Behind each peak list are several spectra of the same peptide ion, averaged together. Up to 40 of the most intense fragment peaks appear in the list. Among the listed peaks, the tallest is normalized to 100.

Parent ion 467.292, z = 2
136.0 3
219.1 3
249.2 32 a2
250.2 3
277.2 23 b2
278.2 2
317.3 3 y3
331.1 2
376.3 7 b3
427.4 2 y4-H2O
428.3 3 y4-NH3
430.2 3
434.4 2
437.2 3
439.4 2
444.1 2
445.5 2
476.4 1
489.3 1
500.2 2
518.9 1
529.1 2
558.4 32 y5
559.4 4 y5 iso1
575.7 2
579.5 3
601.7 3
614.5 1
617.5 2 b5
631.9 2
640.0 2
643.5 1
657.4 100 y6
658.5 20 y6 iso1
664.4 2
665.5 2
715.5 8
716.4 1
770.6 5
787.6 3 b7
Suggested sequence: YLVIQGIK (secure)
Theoretical neutral mass: 932.5695 Da; Intensity explained: 78%; Protein: Peptidyl-lysine N-acetyltransferase PatZ (patZ, P76594); Location: 628-635; Organism: Escherichia coli; Residues whose order the peaks leave open: Y1-L2, I4-Q5, G6-I7

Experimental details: Sample species: Escherichia coli. The experiment used CID for fragmentation. Fragments were measured at unit resolution, so match them within 0.5 m/z.